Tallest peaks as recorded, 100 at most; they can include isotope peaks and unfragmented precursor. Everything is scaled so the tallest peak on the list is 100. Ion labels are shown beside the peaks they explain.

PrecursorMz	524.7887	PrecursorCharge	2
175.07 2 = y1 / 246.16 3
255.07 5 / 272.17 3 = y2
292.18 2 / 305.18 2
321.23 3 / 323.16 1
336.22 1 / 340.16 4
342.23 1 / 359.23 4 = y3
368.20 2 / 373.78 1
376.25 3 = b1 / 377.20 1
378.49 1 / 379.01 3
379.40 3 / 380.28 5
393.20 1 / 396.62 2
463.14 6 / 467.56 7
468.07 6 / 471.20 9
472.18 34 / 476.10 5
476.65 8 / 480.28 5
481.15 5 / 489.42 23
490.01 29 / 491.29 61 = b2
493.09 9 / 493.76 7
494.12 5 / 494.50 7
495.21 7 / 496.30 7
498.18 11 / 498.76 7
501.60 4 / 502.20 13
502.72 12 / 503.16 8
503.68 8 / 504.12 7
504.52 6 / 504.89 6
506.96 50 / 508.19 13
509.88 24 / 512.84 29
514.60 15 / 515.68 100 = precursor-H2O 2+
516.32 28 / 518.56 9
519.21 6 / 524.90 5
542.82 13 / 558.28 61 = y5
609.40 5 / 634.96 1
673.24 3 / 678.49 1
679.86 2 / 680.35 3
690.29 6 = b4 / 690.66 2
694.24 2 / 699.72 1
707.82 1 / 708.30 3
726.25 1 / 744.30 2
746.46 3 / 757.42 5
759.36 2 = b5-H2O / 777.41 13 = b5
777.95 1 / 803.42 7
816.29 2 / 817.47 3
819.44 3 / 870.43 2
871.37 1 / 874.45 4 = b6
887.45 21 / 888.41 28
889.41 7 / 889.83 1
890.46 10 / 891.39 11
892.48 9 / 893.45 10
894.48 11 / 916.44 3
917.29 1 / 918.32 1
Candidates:
#1 (tmtpro)-ADAQSPR | very strong, 98%
Chemical formula: C37[13C]7H74N12[15N]2O15; Calculated monoisotopic mass: 1047.5634 Da; Precursor mass error: -0.5 ppm; Intensity explained: 28%; Order taken from the database: A3-Q4

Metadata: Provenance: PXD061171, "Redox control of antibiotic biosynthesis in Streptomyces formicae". Sample origin: Streptomyces formicae. Sample conditions: material: whole-cell biomass; medium: SFM agar; time: 5 days growth. The proteins were cleaved with trypsin. Fragmentation was carried out by CID, with Orbitrap Eclipse as the instrument. Fragments were measured at unit resolution, so match them within 0.5 m/z.